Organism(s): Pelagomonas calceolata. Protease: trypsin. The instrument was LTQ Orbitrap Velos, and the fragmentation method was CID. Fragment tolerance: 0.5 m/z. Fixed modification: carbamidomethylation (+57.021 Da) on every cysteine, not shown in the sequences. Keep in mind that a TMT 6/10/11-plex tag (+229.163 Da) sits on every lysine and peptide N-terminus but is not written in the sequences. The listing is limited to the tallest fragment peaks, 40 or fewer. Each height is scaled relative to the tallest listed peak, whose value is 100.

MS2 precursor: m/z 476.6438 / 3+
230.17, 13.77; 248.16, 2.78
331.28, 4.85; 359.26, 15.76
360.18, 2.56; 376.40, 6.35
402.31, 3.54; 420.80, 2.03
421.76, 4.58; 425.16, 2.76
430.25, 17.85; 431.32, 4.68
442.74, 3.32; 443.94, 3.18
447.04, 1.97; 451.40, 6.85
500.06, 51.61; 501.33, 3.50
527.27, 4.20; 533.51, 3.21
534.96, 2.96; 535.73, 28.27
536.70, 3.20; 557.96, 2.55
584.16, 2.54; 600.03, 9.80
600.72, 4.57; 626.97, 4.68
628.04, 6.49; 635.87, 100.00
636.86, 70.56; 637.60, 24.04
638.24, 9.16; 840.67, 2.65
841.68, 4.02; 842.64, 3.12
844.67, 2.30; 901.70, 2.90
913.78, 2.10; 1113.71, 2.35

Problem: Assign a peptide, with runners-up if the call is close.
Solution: EAPPAKK [secure, 99%]

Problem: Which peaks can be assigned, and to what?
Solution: {"a1+": 331.28, "b1+": 359.26, "b1+ M+1": 360.18, "y1+": 376.40, "a2+": 402.31, "b2+": 430.25, "b2+ M+1": 431.32, "y4++": 451.40, "y5++": 500.06, "b3+": 527.27, "y6++": 535.73, "y4+": 901.70}

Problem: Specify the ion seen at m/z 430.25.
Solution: m/z 430.25 is b2+: the first 2 residues (EA), charge 1+.